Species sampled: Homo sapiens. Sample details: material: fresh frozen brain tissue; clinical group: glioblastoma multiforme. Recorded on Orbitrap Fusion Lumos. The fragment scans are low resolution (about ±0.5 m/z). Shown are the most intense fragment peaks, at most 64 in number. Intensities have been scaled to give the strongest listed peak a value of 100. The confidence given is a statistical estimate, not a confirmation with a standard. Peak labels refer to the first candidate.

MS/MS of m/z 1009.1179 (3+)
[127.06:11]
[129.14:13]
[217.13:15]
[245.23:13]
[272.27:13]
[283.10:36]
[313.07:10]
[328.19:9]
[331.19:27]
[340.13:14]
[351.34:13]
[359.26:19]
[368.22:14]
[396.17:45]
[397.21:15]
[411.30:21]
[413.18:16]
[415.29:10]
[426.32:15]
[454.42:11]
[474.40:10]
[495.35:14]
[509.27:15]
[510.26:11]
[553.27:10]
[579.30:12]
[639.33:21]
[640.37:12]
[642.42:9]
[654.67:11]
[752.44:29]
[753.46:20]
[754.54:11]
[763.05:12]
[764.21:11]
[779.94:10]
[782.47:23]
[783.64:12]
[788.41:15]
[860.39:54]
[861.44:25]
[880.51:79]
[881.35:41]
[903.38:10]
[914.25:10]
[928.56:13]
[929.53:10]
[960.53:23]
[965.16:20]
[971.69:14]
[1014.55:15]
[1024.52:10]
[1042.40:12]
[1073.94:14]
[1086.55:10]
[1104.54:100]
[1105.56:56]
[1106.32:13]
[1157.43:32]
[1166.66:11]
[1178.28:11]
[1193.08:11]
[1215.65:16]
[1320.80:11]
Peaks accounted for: 272.27 -> y2 +PR, 359.26 -> y3 +S, 474.40 -> y4 +D, 860.39 -> y8, 1104.54 -> y10 +PF, 788.41 -> y15++, 411.30 -> b3 +SRS[Phospho], 639.33 -> b5 +LD, 752.44 -> b6 +I, 880.51 -> b7 +Q, 1086.55 -> y10-H2O, 426.32 -> b4-H3PO4, 782.47 -> b7-H3PO4, 960.53 -> b8-NH3, 1166.66 -> b22-H2O++, 783.64 -> b7-H3PO4 isotope, 861.44 -> y8 isotope, 881.35 -> b7 isotope, 1105.56 -> y10 isotope
Top hit: SRS[Phospho]LDIQPSSEGLGPTSEPFPSSDDSPR 70% or S[Phospho]RSLDIQPSSEGLGPTSEPFPSSDDSPR 30%
These differ only in where the modification sits.
Source protein: Sperm-associated antigen 8 (SPAG8, Q99932)
Neutral mass: 3024.332 Da